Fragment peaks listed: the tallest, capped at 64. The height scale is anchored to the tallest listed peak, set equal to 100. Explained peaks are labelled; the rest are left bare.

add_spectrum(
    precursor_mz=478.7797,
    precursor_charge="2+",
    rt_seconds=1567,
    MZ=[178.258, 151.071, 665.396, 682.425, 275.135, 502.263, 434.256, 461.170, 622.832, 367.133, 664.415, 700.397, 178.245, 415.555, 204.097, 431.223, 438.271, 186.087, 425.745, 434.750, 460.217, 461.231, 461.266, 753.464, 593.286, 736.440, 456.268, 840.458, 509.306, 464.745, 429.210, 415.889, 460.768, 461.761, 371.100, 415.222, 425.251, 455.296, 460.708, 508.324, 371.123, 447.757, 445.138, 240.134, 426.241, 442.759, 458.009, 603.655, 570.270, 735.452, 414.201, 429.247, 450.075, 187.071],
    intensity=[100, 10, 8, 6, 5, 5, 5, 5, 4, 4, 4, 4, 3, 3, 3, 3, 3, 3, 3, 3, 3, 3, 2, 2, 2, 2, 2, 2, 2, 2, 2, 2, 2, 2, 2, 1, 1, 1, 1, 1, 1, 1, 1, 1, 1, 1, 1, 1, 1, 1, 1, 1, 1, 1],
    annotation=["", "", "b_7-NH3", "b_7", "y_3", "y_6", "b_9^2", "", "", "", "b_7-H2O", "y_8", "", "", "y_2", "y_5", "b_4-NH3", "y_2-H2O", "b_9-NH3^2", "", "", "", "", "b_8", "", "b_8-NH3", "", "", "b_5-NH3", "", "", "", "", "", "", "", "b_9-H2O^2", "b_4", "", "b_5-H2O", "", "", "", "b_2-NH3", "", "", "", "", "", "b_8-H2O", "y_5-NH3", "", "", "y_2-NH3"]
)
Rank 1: QKVVAGVANA
Probability correct: 0.99
Modified residues: none; Formula: C41H73N13O13; Calculated monoisotopic mass: 955.5451 Da; Matched intensity: 28%; Backbone bonds with an ion: 6 of 9; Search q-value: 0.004; Measured neutral mass: 955.545 Da

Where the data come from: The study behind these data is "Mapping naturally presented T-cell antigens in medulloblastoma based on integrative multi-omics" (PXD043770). The sample was sourced from Homo sapiens. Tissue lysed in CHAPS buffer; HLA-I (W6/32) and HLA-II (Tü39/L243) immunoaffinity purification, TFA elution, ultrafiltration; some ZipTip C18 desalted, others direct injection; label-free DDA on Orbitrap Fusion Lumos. Experimental condition: material: brain tumor tissue; clinical group: medulloblastoma; extract: HLA class I immunoprecipitation (W6/32). Protease: none. Instrument: Orbitrap Fusion Lumos (fragmentation by CID).